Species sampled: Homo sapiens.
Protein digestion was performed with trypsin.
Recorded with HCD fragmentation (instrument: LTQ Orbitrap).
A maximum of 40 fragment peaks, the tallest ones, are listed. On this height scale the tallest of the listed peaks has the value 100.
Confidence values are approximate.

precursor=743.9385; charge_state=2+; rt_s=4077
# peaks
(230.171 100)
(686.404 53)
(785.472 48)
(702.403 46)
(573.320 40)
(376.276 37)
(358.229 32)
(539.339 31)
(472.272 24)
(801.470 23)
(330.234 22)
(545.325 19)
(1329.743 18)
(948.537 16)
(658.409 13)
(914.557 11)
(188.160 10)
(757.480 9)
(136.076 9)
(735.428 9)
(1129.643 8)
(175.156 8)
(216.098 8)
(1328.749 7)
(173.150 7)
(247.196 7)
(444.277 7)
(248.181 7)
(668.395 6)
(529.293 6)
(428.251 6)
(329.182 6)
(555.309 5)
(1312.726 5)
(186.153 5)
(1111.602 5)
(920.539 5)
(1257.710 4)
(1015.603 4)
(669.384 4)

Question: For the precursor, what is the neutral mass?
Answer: Evaluating 2 × (m/z − 1.00728) gives 1485.862 Da.

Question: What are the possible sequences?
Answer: (+229.16)-QNTLVYYK(+229.16), confident, 99%

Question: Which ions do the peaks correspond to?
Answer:
- 136.08: imm Y
- 216.10: NT internal
- 230.17: whole tag
- 329.18: NTL internal
- 330.23: a1
- 358.23: b1
- 376.28: y1
- 428.25: NTLV internal
- 444.28: a2
- 472.27: b2
- 539.34: y2
- 545.33: a3
- 555.31: b3-18
- 573.32: b3
- 658.41: a4
- 668.40: b4-18
- 669.38: b4-17
- 686.40: b4
- 702.40: y3
- 735.43: parent-17(2+)
- 757.48: a5
- 785.47: b5
- 801.47: y4
- 914.56: y5
- 920.54: a6
- 948.54: b6
- 1015.60: y6
- 1111.60: b7
- 1129.64: y7

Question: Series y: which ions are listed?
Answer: y1, y2, y3, y4, y5, y6 and y7.